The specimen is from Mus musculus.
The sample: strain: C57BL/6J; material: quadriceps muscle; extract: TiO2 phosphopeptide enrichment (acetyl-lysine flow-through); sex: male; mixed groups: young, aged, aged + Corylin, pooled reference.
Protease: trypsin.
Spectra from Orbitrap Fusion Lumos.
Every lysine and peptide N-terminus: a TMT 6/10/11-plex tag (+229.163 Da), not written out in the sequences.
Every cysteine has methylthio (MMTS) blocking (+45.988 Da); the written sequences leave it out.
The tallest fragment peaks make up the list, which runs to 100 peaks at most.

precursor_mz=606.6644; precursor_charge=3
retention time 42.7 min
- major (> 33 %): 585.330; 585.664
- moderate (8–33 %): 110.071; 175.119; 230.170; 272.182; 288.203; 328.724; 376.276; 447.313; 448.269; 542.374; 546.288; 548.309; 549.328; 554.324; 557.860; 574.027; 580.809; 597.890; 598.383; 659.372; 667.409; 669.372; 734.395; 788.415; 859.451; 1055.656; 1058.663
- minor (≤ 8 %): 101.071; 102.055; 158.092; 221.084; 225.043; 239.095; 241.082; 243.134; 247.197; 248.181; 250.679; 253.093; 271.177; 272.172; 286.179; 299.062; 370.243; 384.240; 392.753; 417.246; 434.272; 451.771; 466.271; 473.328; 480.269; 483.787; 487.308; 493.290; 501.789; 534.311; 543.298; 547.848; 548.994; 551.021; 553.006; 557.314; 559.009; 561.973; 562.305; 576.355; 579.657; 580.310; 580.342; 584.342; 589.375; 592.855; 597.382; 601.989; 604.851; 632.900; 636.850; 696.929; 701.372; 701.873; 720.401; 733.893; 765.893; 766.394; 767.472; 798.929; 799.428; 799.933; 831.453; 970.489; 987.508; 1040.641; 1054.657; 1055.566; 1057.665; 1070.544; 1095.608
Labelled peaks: y1 at 175.119 | y2 at 288.203 | y3 at 417.246 | y4 at 546.288 | y5 at 659.372 | y6 at 788.415 | y7 at 859.451 | y8 at 987.508 | b3²⁺ at 286.179 | b6²⁺ at 480.269 | b8²⁺ at 580.310 | b9²⁺ at 636.850 | b10²⁺ at 701.372 | b11²⁺ at 765.893 | y1-NH3 at 158.092 | y2-NH3 at 271.177 | y8-NH3 at 970.489 | y9-CH4SO at 1070.544 | b3-NH3 at 554.324 | b4-NH3 at 667.409 | b5-CH4SO at 767.472 | b8-CH4SO at 1095.608 | prec-CH4SO³⁺ at 585.330 | imm Q at 101.071 | imm E at 102.055 | intact tag at 230.170 | b10²⁺ isotope at 701.873
Candidate peptides:
#1 RANLM(ox)QAEIEELR (prob. 99%)
Matched intensity: 33% | Bond coverage: 9 of 12 | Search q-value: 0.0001 | Precursor neutral mass: 1816.971 Da